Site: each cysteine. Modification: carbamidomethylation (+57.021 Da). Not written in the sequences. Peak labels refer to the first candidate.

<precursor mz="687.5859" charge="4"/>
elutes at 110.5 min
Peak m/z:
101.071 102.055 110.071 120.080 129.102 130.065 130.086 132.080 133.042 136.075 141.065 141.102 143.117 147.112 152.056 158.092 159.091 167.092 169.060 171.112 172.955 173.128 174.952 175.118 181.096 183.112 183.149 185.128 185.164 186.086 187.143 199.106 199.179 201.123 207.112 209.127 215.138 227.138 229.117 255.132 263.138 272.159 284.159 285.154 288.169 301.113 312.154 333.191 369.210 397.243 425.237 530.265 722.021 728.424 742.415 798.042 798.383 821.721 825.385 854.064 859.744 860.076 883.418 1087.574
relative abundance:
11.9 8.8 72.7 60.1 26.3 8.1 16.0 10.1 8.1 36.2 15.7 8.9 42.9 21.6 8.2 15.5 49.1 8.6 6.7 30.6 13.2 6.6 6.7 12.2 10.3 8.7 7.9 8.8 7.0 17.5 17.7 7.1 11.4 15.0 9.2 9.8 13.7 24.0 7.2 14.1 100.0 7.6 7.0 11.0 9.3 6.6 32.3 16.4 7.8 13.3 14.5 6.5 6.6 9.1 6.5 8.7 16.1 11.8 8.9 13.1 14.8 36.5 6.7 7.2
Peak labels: 147.112 y1 +K | 333.191 y2 +W | 1087.574 y10 | 798.042 y22^3 | 821.721 y23^3 +A | 859.744 y24^3 +N | 883.418 y25^3 +A | 171.112 b2 +VA | 285.154 b3 +N | 129.102 y1-H2O | 130.086 y1-NH3 | 143.117 a2 | 272.159 int. TVA | 301.113 int. AND | 369.210 int. APTV | 110.071 imm(H) | 133.042 imm(C(cam)) | 159.091 imm(W) | 798.383 y22^3 M+1 | 860.076 y24^3 M+1
Possible sequences:
1) VANANDACDHLIATGHSDAPTVALWK - 90%
PTMs: only the fixed ones
Chemical formula: C118H183N35O39S
Monoisotopic mass: 2746.3133 Da
Precursor error: +0.4 ppm
Explained intensity: 39%
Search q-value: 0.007
Precursor neutral mass: 2746.314 Da

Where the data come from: The sample was obtained from Brugia malayi. Recorded for this sample: material: microfilariae; time: microfilariae; treatment: PNGase F deglycosylation in 18O water; extract: total tryptic peptides (no enrichment). The proteins had been digested by trypsin. How were the spectra acquired? On Q Exactive, using HCD.